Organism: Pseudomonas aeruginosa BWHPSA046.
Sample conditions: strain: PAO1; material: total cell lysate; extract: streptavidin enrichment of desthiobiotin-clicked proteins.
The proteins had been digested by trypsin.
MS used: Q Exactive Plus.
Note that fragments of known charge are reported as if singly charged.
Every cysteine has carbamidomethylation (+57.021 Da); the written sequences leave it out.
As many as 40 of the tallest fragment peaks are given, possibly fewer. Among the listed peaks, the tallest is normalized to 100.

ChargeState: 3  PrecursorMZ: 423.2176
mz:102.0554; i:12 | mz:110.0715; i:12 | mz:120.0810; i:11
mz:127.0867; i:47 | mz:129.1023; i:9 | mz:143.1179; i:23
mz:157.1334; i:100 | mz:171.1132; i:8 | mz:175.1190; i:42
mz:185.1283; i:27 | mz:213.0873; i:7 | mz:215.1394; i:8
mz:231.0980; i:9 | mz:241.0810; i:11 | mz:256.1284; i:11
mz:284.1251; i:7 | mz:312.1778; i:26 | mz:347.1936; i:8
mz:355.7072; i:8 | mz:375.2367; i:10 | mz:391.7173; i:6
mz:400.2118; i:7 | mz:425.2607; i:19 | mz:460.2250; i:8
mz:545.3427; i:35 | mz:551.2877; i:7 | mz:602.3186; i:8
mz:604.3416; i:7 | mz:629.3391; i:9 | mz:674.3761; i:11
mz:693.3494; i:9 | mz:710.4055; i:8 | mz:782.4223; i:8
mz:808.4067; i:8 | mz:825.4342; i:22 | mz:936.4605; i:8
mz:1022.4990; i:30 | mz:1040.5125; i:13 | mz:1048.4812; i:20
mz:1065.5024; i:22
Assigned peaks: y1 at 175.1190, y2 at 312.1778, y3 at 425.2607, y6 at 710.4055, y6 2+ at 355.7072, y7 at 825.4342, b2 at 185.1283, y6-NH3 2+ at 347.1936, y7-NH3 at 808.4067, y8-H2O at 936.4605, y9-H2O at 1065.5024, a2 at 157.1334, immonium E at 102.0554, immonium H at 110.0715
Sequence: AIEEDGGK[Carbamyl]IHR
ID confidence: 85%
Not ruled out: none of these [15%]
Modifications: carbamylation on K8 | Molecular formula: C52H86N18O19 | Precursor error: -0.5 ppm | Explained intensity: 49% | Species: Pseudomonas aeruginosa